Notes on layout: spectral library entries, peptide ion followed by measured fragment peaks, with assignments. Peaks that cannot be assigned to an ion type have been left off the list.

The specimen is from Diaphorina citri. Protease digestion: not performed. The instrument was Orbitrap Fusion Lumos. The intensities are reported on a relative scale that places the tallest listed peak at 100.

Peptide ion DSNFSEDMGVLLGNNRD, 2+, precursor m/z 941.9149
120.081|39.5 <imm(F)>
317.108|25.1 <b_3>
464.176|14.3 <b_4>
518.234|12.2 <y_4>
575.252|100.0 <y_5>
688.337|69.3 <y_6>
801.421|99.5 <y_7>
900.487|23.1 <y_8>
957.508|79.4 <y_9>
1088.553|39.2 <y_10>
1203.576|51.7 <y_11>
1332.623|29.6 <y_12>
1419.651|62.2 <y_13>
Conf.: 0.99

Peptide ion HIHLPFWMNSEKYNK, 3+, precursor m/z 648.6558
102.055|7.5 <imm(E)>
104.053|14.2 <imm(M)>
110.071|41.9 <imm(H)>
120.081|16.0 <imm(F)>
129.102|68.7 <y_1-H2O>
130.086|8.4 <y_1-NH3>
136.076|17.3 <imm(Y)>
147.112|13.0 <y_1>
159.091|67.6 <imm(W)>
211.144|6.9 <internal LP>
217.134|13.9 <internal PF-CO>
223.155|82.9 <a_2>
245.129|9.5 <internal PF>
251.150|100.0 <b_2>
261.156|12.0 <y_2>
299.676|19.3 <b_5^2>
364.235|9.1 <internal IHL>
370.199|25.0 <b_3-H2O>
373.211|20.9 <b_6^2>
388.209|15.3 <b_3>
424.217|18.0 <y_3>
466.250|31.6 <b_7^2>
473.298|7.2 <a_4>
495.272|9.3 <internal HLPF>
501.293|55.5 <b_4>
507.236|6.7 <y_8^2>
531.771|8.8 <b_8^2>
552.315|14.6 <y_4>
642.989|6.3 <precursor-NH3^3>
681.355|13.0 <y_5>
722.340|17.0 <y_11^2>
745.416|45.9 <b_6>
768.385|23.3 <y_6>
778.887|8.2 <y_12^2>
847.408|17.1 <y_13^2>
865.404|15.1 <y_7-NH3>
882.431|53.9 <y_7>
903.497|7.2 <a_7>
931.491|17.6 <b_7>
996.439|11.1 <y_8-NH3>
1013.471|35.4 <y_8>
1199.554|16.0 <y_9>
1443.674|25.2 <y_11>
Conf.: 0.99

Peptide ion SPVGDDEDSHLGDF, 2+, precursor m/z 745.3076
110.071|83.8 <imm(H)>
120.080|29.7 <imm(F)>
157.097|84.6 <a_2>
185.092|100.0 <b_2>
266.150|18.1 <b_3-H2O>
284.159|31.0 <b_3>
286.140|17.1 <internal LGD>
341.180|17.2 <b_4>
520.202|21.8 <b_10^2>
588.276|21.6 <y_5>
675.307|18.3 <y_6>
701.788|34.0 <y_13^2>
1034.395|18.8 <y_9>
1188.444|13.4 <y_11-H2O>
1206.449|92.7 <y_11>
1305.514|34.9 <y_12>
Conf.: 0.99